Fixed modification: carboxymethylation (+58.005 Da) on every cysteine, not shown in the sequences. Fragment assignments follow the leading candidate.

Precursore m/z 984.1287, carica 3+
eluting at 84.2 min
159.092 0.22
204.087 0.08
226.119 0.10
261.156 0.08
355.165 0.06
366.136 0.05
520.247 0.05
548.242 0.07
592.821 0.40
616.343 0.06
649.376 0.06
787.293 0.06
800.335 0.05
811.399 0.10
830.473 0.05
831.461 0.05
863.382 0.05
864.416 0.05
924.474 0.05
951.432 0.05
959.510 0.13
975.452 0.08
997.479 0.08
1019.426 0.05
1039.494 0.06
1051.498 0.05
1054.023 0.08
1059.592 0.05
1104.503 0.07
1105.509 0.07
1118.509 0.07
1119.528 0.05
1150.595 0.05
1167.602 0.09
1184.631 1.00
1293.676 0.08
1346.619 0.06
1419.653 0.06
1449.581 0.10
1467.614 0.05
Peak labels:
m/z 1184.631: y10
m/z 592.821: y10^2
m/z 159.092: immonium W
m/z 959.510: y8
m/z 226.119: internal PQ
m/z 1449.581: b14-18
m/z 1167.602: y10-17
m/z 261.156: y2
m/z 1118.509: b11
m/z 616.343: y5
m/z 355.165: internal PQE
m/z 830.473: y7
m/z 1019.426: b10
m/z 1467.614: b14
ID: VETGTSSQNDVDM(+15.99)SWIPQETLNQINK (probable)
Modified residues: oxidation on M13
Formula: C123H196N34O48S
Precursor error: -0.7 ppm
Backbone bonds with an ion: 8 of 25
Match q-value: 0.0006
Measured neutral mass: 2949.364 Da

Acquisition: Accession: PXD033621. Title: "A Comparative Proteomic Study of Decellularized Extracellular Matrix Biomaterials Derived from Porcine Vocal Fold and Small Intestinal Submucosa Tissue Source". organism=Sus scrofa. Sample conditions: material: vocal fold; treatment: decellularized. The peptides result from digestion with trypsin. Acquired on Orbitrap Fusion.